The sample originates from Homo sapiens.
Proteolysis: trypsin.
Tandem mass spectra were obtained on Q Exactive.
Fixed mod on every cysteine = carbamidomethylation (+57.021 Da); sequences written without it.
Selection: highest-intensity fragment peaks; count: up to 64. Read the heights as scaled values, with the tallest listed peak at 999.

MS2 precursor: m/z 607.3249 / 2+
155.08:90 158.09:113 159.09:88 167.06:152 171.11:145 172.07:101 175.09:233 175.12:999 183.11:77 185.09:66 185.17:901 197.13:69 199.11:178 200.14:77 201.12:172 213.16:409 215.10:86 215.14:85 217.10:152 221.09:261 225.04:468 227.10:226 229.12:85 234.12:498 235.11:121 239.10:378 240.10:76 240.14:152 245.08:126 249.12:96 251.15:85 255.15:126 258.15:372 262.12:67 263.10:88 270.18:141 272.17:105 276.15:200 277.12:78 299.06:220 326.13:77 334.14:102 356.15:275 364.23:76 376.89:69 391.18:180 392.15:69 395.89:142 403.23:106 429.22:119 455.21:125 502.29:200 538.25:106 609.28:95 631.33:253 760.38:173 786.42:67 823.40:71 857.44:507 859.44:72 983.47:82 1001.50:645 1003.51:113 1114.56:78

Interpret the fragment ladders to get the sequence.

The precursor's neutral mass is 1212.635 Da, given m/z 607.3249 and charge 2+.

Start at 19.018 (water plus a proton) and follow the y series from the C-terminus:
y1 175.12: +156.10 = R
y3 403.23: +228.11 = a gap that fits D + L/I, or E + V, or M + P (order open)
y4 502.29: +99.06 = V
y5 631.33: +129.04 = E
y6 760.38: +129.05 = E
y7 857.44: +97.06 = P
y9 1001.50: +144.06 = a gap that fits G + S (order open)
What is left from the last y ion to MH+: 212.14 = a gap that fits L/I + V (order open)

b-ion series, N-terminus onward, starting at 1.007 (a proton):
b2 213.16: +212.15 = a gap that fits L/I + V (order open)
b3 270.18: +57.02 = G

Across the two ladders, b 270.18 to the complement of y 857.44: 87.03 = S

That gives [212.15]GSPEEV[228.11]R; these steps do not settle the rest.

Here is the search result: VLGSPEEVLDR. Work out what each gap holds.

- VL: calculated 212.152, observed 212.15
- LD: calculated 228.111, observed 228.11
The whole peptide comes to 1212.635 Da, against 1212.635 measured.

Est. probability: 99%
Explained peaks: 158.09 -> y1-NH3, 175.12 -> y1, 185.17 -> a2, 213.16 -> b2, 240.14 -> int. LGS-H2O, 258.15 -> int. LGS, 270.18 -> b3, 356.15 -> int. PEE, 403.23 -> y3, 429.22 -> y7^2+, 502.29 -> y4, 631.33 -> y5, 760.38 -> y6, 857.44 -> y7, 983.47 -> y9-H2O, 1001.50 -> y9, 1114.56 -> y10